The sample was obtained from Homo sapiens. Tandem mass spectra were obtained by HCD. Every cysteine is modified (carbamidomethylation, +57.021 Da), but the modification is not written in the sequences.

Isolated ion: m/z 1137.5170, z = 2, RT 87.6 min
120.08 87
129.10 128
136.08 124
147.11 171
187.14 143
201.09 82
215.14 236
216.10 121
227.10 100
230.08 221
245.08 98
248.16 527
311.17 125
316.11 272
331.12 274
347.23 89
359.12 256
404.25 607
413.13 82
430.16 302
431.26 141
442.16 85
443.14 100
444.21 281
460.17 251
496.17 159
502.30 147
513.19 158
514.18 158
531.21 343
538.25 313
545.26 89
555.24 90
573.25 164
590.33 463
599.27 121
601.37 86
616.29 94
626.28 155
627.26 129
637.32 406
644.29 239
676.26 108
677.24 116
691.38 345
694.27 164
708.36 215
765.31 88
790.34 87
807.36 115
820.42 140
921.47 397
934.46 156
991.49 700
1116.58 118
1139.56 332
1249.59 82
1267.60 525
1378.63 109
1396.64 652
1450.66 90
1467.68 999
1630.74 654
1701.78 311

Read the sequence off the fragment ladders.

Precursor (2+) at m/z 1137.5170: neutral mass 2273.019 Da.

The y ions, taken from the C-terminus, build up from water plus a proton (19.018):
y1 147.11: +128.09 = K
y2 248.16: +101.05 = T
y3 347.23: +99.07 = V
y4 404.25: +57.02 = G
y5 590.33: +186.08 = W
y6 691.38: +101.05 = T
y7 820.42: +129.04 = E
y8 934.46: +114.04 = N
y9 991.49: +57.03 = G
y11 1267.60: +276.11 = perhaps E + F (order unknown)
y12 1396.64: +129.04 = E
y13 1467.68: +71.04 = A
y14 1630.74: +163.06 = Y
y15 1701.78: +71.04 = A
Beyond the last y ion, up to the whole peptide (MH+): 572.25 = a stretch that the mass alone does not identify

In the b series, reading runs from the N-terminus and begins at a proton (1.007):
b2 215.14: +214.13 = perhaps L/I + T (order unknown)
b4 444.21: +229.07 = perhaps D + N (order unknown)
b5 573.25: +129.04 = E
b6 644.29: +71.04 = A
b7 807.36: +163.07 = Y

From these steps alone: [gap 214.13][gap 229.07]EAYAE[gap 276.11]GNETWGVTK.

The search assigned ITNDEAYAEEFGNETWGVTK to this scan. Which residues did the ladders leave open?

IT accounts for the 214.13 gap (calc. 214.132).
ND accounts for the 229.07 gap (calc. 229.070).
EF accounts for the 276.11 gap (calc. 276.111).
Whole peptide: calculated 2273.012 Da, measured 2273.019.

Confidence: 99%
Explained peaks: 1467.68 y13, 991.49 y9, 1630.74 y14, 1396.64 y12, 404.25 y4, 248.16 y2, 1267.60 y11, 590.33 y5, 691.38 y6, 1701.78 y15, 430.16 int NDEA, 444.21 b4, 331.12 int TND, 316.11 int DEA, 359.12 int NDE, 460.17 int TNDE, 644.29 b6, 215.14 b2, 230.08 int ND, 147.11 y1, 573.25 b5, 934.46 y8, 626.28 b6-H2O, 187.14 a2, 820.42 y7, 627.26 b6-NH3, 129.10 y1-H2O, 311.17 b3-H2O, 136.08 Y immonium, 216.10 int TN, 807.36 b7, 1378.63 y12-H2O, 245.08 int DE, 616.29 a6, 555.24 b5-H2O, 1450.66 y13-NH3, 545.26 a5, 347.23 y3, 120.08 F immonium, 1249.59 y11-H2O, 201.09 int EA